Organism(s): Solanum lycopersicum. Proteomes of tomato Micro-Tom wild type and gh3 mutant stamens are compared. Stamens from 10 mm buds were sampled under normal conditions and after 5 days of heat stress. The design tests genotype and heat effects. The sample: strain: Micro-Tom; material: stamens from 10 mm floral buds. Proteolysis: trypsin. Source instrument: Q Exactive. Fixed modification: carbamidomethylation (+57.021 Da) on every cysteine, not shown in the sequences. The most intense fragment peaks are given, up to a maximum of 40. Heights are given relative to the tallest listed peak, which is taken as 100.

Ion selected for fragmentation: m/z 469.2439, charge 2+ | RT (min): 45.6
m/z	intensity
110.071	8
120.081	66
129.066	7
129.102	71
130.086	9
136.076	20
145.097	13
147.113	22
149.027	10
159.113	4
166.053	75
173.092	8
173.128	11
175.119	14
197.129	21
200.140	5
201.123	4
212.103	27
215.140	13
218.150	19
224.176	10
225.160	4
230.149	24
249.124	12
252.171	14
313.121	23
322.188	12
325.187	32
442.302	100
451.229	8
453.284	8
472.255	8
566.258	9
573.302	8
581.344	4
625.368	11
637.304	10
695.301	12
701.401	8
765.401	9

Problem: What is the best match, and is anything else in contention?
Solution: ATKPNLFM[Oxidation], 0.98

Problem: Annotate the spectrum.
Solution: 120.081 -> imm. F, 145.097 -> a2, 166.053 -> y1, 173.092 -> b2, 249.124 -> y2-CH4SO, 313.121 -> y2, 325.187 -> int. PNL, 453.284 -> int. KPNL, 472.255 -> int. PNLF, 573.302 -> y5-CH4SO, 625.368 -> b6, 637.304 -> y5, 701.401 -> y6-CH4SO, 765.401 -> y6

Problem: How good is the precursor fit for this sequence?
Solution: Calculated m/z: 469.2442; error: -0.7 ppm.

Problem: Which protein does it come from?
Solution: Cytochrome b561 domain-containing protein (A0A3Q7FNI9), residues 171 to 178; it is shared, with other genes numbering 2.

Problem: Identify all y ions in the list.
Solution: y1, y2, y5 and y6.